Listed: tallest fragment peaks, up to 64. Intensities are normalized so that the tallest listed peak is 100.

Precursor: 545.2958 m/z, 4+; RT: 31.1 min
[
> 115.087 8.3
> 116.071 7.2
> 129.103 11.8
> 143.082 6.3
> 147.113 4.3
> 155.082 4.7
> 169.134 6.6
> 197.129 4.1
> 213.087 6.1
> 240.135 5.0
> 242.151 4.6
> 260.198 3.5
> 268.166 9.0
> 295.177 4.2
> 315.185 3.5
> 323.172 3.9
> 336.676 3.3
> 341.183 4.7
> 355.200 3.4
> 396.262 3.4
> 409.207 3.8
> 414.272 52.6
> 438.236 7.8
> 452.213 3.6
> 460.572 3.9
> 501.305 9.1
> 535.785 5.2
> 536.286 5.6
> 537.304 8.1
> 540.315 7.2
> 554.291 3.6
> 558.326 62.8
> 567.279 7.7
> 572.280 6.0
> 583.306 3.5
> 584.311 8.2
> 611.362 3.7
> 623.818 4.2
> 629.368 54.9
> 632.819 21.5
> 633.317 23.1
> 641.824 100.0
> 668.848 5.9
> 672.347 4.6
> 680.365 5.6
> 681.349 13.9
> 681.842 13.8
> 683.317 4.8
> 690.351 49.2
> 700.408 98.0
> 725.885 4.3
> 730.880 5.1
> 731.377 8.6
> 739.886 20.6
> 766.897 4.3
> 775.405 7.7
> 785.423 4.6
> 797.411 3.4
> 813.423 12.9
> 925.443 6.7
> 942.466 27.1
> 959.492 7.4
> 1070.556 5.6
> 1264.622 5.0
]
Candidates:
* QREGTGALEKPDPVAAGSPGLK | high, 99%
Mods: none | Elemental formula: C93H156N28O32 | Theoretical neutral mass: 2177.1440 Da | Intensity explained: 77% | Cleavages seen: 14 of 21 | Stretches of unproven order: Q1-T5, G6-L8, P19-G20
Assignments: int(AA-CO) = 115.087, y1-H2O = 129.103, int(AA) = 143.082, y1 = 147.113, int(PG) = 155.082, int(PV-CO) = 169.134, int(PV) = 197.129, int(PD) = 213.087, y5-H2O²⁺ = 242.151, y2 = 260.198, int(PVA) = 268.166, y7²⁺ = 315.185, int(KPD) = 341.183, int(EKP) = 355.200, y4-H2O = 396.262, int(PDPV) = 409.207, y4 = 414.272, int(KPDP) = 438.236, b13³⁺ = 460.572, y5 = 501.305, b10²⁺ = 535.785, b10²⁺+i = 536.286, y6-H2O = 540.315, y6 = 558.326, b5 = 572.280, b11²⁺ = 584.311, y7 = 629.368, b12-H2O²⁺ = 632.819, b12-NH3²⁺ = 633.317, b12²⁺ = 641.824, b13-H2O²⁺ = 681.349, b13-NH3²⁺ = 681.842, b7-NH3 = 683.317, b13²⁺ = 690.351, b14-H2O²⁺ = 730.880, b14-NH3²⁺ = 731.377, b14²⁺ = 739.886, b15-NH3²⁺ = 766.897, b15²⁺ = 775.405, b8 = 813.423, b9-NH3 = 925.443, b9 = 942.466, b10 = 1070.556, b12-H2O = 1264.622

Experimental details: Sample from Homo sapiens. Protease: trypsin. Peptides were fragmented with HCD.